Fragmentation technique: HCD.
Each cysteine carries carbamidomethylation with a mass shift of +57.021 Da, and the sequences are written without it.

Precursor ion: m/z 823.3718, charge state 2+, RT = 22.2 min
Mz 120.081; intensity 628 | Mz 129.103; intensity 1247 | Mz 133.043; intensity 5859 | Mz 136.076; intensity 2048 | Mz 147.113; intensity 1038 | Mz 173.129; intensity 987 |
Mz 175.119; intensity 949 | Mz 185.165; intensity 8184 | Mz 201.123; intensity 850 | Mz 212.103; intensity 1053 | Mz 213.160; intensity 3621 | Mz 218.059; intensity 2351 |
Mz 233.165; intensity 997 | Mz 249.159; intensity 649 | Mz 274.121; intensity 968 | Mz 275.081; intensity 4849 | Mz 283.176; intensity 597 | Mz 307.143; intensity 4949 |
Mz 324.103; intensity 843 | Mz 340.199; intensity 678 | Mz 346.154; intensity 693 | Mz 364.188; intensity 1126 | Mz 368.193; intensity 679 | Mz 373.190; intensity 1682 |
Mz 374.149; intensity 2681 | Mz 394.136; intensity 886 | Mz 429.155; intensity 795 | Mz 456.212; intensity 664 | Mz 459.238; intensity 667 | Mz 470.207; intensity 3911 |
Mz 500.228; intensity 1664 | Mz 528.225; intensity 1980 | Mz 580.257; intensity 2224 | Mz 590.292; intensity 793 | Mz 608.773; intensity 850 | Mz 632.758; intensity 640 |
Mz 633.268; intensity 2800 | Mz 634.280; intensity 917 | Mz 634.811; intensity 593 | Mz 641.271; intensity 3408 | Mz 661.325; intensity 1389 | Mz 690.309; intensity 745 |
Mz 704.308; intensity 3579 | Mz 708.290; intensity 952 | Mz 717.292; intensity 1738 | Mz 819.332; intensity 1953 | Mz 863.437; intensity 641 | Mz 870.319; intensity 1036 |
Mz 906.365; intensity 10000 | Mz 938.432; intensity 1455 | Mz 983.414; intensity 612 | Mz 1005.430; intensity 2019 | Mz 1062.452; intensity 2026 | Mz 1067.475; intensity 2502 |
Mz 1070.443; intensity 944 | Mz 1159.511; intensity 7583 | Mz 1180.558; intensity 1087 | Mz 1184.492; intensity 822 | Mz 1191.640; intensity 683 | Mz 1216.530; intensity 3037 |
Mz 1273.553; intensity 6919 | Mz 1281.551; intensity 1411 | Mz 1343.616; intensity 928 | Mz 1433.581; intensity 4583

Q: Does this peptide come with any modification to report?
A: No, none to report.

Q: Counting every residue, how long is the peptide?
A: Length: 15 residues.

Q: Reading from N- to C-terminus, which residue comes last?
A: K, lysine.

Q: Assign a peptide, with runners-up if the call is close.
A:
1. VICGGPGVSDAYYCK, secure

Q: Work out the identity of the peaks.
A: {"906.37": "y(7)", "185.17": "a(2)", "1159.51": "y(10)", "1273.55": "y(12)", "133.04": "imm(C(cam))", "307.14": "y(2)", "275.08": "internal CGG", "1433.58": "y(13)", "470.21": "y(3)", "213.16": "b(2)", "704.31": "y(5)", "1216.53": "y(11)", "633.27": "y(4)", "218.06": "internal CG", "580.26": "y(10)^2", "136.08": "imm(Y)", "1062.45": "y(9)", "1005.43": "y(8)", "819.33": "y(6)", "717.29": "y(13)^2", "373.19": "b(3)", "129.10": "y(1)-H2O", "212.10": "internal GGP", "147.11": "y(1)", "274.12": "internal IC", "708.29": "y(13)-H2O^2", "608.77": "y(11)^2", "324.10": "internal YC", "456.21": "internal PGVSD"}

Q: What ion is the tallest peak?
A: m/z 906.365 is assigned as y(7), that is, the last 7 residues (SDAYYCK), charge 1+.

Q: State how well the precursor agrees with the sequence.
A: The error is +0.9 ppm relative to the theoretical m/z of 823.3711.

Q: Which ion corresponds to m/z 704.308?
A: m/z: 704.308 | Ion: y(5) | Description: the last 5 residues (AYYCK), charge 1+

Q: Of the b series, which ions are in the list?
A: b2 and b3.